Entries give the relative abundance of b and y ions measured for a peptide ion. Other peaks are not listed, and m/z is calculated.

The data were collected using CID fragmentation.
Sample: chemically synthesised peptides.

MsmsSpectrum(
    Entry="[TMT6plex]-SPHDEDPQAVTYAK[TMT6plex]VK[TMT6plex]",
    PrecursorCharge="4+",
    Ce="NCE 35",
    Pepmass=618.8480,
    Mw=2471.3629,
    mass_to_charge=[276.1606, 317.2022, 333.6741, 376.2757, 398.1954, 416.8047, 446.6234, 452.3232, 455.7088, 475.3441, 489.3096, 504.2352, 521.6605, 533.8549, 551.3139, 560.0029, 568.2645, 584.3787, 603.0170, 603.7831, 633.9129, 641.3594, 653.3173, 666.3409, 669.4315, 687.0457, 699.7054, 703.8411, 733.4608, 781.9872, 785.3727, 795.3834, 820.8914, 839.5006, 903.6392, 910.4104, 961.5354],
    rel=[0.040, 0.020, 0.150, 0.090, 0.120, 0.060, 0.070, 0.100, 0.850, 0.040, 0.010, 0.060, 0.880, 0.230, 0.070, 0.030, 0.300, 0.610, 0.140, 0.260, 0.460, 0.020, 0.120, 0.060, 0.550, 0.010, 0.020, 0.030, 0.210, 1.000, 0.010, 0.050, 0.020, 0.130, 0.030, 0.380, 0.030],
    annotation=["b3++", "b1", "b4++", "y1", "b5++", "y3++", "y8+++", "y4++", "b6++", "y2", "y9+++", "b7++", "y10+++", "y5++", "b3", "y11+++", "b8++", "y6++", "y12+++", "b9++", "y7++", "y13+++", "b10++", "b4", "y8++", "y14+++", "b15+++", "b11++", "y9++", "y10++", "b12++", "b5", "b13++", "y11++", "y4", "b6", "y13++"]
)

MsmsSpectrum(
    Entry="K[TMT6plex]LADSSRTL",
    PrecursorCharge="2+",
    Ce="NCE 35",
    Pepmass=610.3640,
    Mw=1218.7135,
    mass_to_charge=[233.1496, 372.7263, 389.2507, 471.3492, 476.2827, 494.2929, 542.3864, 544.8167, 563.3148, 657.4133, 678.3417, 744.4453, 749.3788, 831.4774],
    rel=[0.010, 0.020, 0.010, 0.080, 0.030, 0.250, 0.080, 0.190, 0.910, 1.000, 0.020, 0.040, 0.040, 0.040],
    annotation=["y2", "b5++", "y3", "b2", "y4", "b7++", "b3", "b8++", "y5", "b4", "y6", "b5", "y7", "b6"]
)

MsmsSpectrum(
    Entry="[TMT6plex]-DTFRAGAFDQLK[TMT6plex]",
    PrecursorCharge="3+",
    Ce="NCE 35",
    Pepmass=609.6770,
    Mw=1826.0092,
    mass_to_charge=[345.1971, 375.2108, 376.2757, 410.7294, 439.2401, 440.2605, 446.2448, 474.7587, 475.7791, 489.3598, 504.2898, 539.8083, 548.2928, 593.3132, 605.8063, 617.4184, 669.8356, 691.3931, 726.3777, 732.4453, 741.9169, 749.4144, 820.4515, 879.5137, 948.5101, 950.5508, 1007.5723, 1078.6094, 1210.6053, 1338.6639, 1451.7480],
    rel=[0.368, 0.279, 0.618, 0.044, 0.044, 0.015, 0.103, 0.103, 0.029, 0.397, 0.029, 0.059, 0.132, 0.118, 0.162, 1.000, 0.309, 0.088, 0.265, 0.353, 0.750, 0.015, 0.029, 0.088, 0.029, 0.015, 0.044, 0.103, 0.088, 0.015, 0.015],
    annotation=["b1", "b4++", "y1", "b5++", "b6++", "y5++", "b2", "b7++", "y6++", "y2", "y7++", "y8++", "b8++", "b3", "b9++", "y3", "b10++", "y10++", "b11++", "y4", "y11++", "b4", "b5", "y5", "b7", "y6", "y7", "y8", "b9", "b10", "b11"]
)

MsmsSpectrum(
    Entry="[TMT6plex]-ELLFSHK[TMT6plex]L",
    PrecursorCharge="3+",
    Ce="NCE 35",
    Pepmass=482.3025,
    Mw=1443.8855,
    mass_to_charge=[313.7130, 357.2290, 359.2128, 430.7632, 472.2969, 489.3598, 543.8473, 585.3809, 626.4187, 713.4507, 732.4493, 819.4814],
    rel=[0.607, 0.286, 0.071, 0.179, 0.179, 1.000, 0.071, 0.750, 0.321, 0.214, 0.607, 0.714],
    annotation=["y3++", "y4++", "b1", "y5++", "b2", "y2", "y7++", "b3", "y3", "y4", "b4", "b5"]
)

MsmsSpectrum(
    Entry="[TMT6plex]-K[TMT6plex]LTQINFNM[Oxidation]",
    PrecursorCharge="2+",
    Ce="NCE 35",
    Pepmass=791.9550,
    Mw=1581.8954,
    mass_to_charge=[280.0962, 465.3128, 521.8549, 541.2075, 578.8763, 587.4281, 652.4105, 700.5121, 709.4320, 801.5599, 929.6184, 1042.7025, 1156.7454, 1303.8138],
    rel=[0.050, 0.150, 0.200, 0.050, 0.450, 0.100, 0.550, 0.200, 1.000, 0.050, 0.200, 0.350, 0.200, 0.150],
    annotation=["y2", "b4++", "b5++", "y4", "b6++", "b1", "b7++", "b2", "b8++", "b3", "b4", "b5", "b6", "b7"]
)